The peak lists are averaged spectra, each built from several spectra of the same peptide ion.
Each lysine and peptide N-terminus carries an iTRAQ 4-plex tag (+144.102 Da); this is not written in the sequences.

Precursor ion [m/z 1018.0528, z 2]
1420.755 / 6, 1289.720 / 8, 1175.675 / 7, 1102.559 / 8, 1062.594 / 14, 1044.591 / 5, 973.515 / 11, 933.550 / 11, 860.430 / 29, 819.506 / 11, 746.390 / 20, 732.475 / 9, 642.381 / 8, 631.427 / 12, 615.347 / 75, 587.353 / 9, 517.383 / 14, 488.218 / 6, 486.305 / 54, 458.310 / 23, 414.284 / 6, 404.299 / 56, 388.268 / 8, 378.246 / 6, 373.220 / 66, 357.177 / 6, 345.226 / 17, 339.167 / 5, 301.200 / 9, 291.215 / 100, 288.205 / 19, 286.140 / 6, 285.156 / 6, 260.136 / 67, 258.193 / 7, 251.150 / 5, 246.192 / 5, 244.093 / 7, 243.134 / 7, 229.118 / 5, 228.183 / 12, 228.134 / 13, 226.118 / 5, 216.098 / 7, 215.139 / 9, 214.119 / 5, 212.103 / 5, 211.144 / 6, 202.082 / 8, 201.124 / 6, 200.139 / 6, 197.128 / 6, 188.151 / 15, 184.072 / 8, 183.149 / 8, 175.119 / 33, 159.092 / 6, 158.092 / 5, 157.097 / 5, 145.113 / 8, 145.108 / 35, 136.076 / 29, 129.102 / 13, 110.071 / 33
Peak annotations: 291.215 -> y1 +K; 404.299 -> y2 +L; 517.383 -> y3 +I; 631.427 -> y4 +N; 732.475 -> y5 +T; 819.506 -> y6 +S; 933.550 -> y7 +N; 1062.594 -> y8 +E; 1175.675 -> y9 +L; 1289.720 -> y10 +N; 1420.755 -> y11 +M; 260.136 -> b1 +D; 373.220 -> b2 +L; 486.305 -> b3 +L; 615.347 -> b4 +E; 746.390 -> b5 +M; 860.430 -> b6 +N; 973.515 -> b7 +L; 1102.559 -> b8 +E; 1044.591 -> y8-H2O; 345.226 -> a2; 458.310 -> a3; 587.353 -> a4; 184.072 -> NS-H2O internal; 200.139 -> NL-CO internal; 202.082 -> NS internal; 215.139 -> LE-CO internal; 216.098 -> TN internal; 228.134 -> NL internal; 243.134 -> LE internal; 244.093 -> EN internal; 339.167 -> NLE-H2O internal; 357.177 -> NLE internal; 488.218 -> LEMN internal; 145.108 -> intact tag
Call: DLLEMNLENSTNILK
Reliability: confident
Alternatives: nothing close
Chemical formula: C82[13C]6H151N21[15N]2O29S
Theoretical neutral mass: 2034.0911 Da
Share of listed intensity explained: 72%
From protein: Proline--tRNA ligase (proRS, Q8I5R7)
Taxon: Plasmodium falciparum
Order taken from the database: none

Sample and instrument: This one is from Plasmodium falciparum. Fragmentation was done with HCD.